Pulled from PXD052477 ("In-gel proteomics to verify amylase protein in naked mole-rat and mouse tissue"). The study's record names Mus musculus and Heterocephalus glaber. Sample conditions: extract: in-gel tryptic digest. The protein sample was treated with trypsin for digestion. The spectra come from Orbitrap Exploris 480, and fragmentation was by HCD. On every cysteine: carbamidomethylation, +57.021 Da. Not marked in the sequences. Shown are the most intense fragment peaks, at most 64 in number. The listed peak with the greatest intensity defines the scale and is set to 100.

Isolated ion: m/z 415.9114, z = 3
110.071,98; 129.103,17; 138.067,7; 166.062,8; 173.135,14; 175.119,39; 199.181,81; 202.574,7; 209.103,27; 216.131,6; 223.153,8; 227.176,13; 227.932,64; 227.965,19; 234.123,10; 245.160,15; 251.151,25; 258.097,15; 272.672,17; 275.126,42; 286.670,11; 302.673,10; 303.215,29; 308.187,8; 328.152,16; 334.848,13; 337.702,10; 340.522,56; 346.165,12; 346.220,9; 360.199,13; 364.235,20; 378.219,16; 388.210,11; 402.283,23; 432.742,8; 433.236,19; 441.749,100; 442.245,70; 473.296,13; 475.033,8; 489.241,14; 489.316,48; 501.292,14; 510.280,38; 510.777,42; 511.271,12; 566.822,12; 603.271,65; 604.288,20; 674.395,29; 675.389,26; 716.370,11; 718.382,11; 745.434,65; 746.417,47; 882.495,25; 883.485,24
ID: LLHHAANSVKR, probability 0.99
Monoisotopic mass: 1244.7102 Da
Precursor error: +1.7 ppm
Matched intensity: 59%
From protein: Succinate-semialdehyde dehydrogenase, mitochondrial (Aldh5a1, Q8BWF0)
Location: 280-290
Precursor neutral mass: 1244.712 Da
Specificity: one end was not made by the enzyme
Residues whose order the peaks leave open: A6-N7
Fragment assignments:
m/z 110.071: imm. H
m/z 175.119: y(1)+
m/z 199.181: a(2)+
m/z 209.103: internal HA
m/z 227.176: b(2)+
m/z 245.160: y(4)++
m/z 251.151: b(4)++
m/z 275.126: internal HH
m/z 286.670: b(5)++
m/z 303.215: y(2)+
m/z 337.702: y(6)++
m/z 340.522: y(9)+++
m/z 346.165: internal HHA
m/z 364.235: b(3)+
m/z 378.219: y(10)+++
m/z 388.210: internal LHH
m/z 402.283: y(3)+
m/z 432.742: y(8)-H2O++
m/z 433.236: y(8)-NH3++
m/z 441.749: y(8)++
m/z 473.296: a(4)+
m/z 489.316: y(4)+
m/z 501.292: b(4)+
m/z 510.280: y(9)++
m/z 566.822: y(10)++
m/z 674.395: y(6)+
m/z 745.434: y(7)+
m/z 882.495: y(8)+